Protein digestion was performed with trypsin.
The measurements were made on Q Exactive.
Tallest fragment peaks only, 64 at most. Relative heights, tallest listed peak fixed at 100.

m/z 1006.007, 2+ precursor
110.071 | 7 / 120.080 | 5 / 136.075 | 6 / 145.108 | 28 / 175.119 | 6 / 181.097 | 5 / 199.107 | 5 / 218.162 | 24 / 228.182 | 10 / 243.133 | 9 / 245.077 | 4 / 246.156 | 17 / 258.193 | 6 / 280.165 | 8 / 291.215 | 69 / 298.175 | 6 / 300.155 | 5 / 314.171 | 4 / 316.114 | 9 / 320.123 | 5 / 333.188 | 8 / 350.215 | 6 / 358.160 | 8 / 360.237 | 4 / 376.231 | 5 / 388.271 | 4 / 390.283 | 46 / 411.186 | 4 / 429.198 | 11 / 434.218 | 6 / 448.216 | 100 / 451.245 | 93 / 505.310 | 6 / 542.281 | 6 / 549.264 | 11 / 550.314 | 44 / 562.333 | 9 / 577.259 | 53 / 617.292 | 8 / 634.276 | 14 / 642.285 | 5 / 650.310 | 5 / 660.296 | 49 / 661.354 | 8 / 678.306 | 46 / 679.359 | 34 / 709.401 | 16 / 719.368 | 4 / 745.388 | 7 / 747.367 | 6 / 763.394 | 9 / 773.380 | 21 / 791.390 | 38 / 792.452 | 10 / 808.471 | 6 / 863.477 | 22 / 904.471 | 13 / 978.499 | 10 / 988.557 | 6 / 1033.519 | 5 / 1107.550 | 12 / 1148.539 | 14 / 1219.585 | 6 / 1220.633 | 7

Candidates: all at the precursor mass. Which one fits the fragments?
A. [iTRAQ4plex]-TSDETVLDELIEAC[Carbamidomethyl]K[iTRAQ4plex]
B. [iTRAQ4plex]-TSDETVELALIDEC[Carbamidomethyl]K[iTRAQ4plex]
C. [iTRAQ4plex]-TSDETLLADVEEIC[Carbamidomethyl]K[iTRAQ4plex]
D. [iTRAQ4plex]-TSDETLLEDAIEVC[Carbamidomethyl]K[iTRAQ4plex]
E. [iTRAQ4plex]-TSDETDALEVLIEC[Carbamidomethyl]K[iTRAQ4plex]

It is D, [iTRAQ4plex]-TSDETLLEDAIEVC[Carbamidomethyl]K[iTRAQ4plex].

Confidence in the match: very high
Ion assignments: 291.215: y1; 451.245: y2; 550.314: y3; 679.359: y4; 863.477: y6; 978.499: y7; 1107.550: y8; 1220.633: y9; 246.156: b1; 333.188: b2; 448.216: b3; 577.259: b4; 678.306: b5; 791.390: b6; 904.471: b7; 1033.519: b8; 1148.539: b9; 1219.585: b10; 434.218: y2-NH3; 661.354: y4-H2O; 660.296: b5-H2O; 773.380: b6-H2O; 218.162: a1; 549.264: a4; 650.310: a5; 763.394: a6; 243.133: int(LE); 245.077: int(DE); 300.155: int(DAI); 314.171: int(AIE); 316.114: int(EDA); 358.160: int(LED); 429.198: int(LEDA); 145.108: whole tag